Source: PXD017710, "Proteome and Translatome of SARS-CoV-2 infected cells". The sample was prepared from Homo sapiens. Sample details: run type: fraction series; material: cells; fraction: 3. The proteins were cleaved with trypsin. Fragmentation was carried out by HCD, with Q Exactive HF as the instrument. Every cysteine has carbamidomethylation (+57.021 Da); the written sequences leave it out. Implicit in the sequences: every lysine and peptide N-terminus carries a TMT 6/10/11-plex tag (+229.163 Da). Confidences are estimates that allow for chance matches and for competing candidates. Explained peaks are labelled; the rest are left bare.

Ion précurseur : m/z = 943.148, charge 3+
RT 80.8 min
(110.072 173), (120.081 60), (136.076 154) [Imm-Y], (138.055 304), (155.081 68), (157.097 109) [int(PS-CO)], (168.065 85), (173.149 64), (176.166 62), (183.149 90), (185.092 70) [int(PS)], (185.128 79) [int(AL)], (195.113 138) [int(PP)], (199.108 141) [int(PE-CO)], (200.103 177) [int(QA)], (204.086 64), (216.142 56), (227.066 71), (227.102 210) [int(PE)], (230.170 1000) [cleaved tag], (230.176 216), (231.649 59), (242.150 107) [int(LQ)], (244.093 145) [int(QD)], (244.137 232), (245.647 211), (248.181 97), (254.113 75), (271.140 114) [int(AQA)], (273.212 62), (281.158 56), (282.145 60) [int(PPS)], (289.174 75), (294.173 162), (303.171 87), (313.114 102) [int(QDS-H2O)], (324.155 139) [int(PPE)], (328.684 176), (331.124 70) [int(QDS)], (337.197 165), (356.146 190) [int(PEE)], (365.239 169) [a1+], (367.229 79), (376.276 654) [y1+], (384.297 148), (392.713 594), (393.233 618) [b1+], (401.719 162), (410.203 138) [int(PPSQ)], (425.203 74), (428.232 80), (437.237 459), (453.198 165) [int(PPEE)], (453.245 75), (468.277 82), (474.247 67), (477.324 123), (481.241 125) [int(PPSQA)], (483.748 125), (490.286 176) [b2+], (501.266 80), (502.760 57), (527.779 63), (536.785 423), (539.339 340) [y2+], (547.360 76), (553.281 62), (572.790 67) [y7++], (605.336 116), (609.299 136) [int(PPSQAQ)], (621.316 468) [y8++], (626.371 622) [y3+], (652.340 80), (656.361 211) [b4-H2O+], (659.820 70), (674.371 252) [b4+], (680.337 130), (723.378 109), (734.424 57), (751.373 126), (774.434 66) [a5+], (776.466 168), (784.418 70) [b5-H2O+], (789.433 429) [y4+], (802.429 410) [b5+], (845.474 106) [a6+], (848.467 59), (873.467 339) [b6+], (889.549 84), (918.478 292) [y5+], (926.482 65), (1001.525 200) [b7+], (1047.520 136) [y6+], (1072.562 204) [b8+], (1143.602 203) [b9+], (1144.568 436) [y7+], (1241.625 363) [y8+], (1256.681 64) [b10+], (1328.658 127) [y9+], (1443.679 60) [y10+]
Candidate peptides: {"YPPSQAQAALQDSPPEEYSYK": "99%"}
Monoisotopic mass: 2826.4118 Da; Explained intensity: 62%; From protein: Choline/ethanolamine transporter FLVCR1 (FLVCR1, Q9Y5Y0); Location: 302-322; Taxon: Homo sapiens; Precursor neutral mass: 2826.422 Da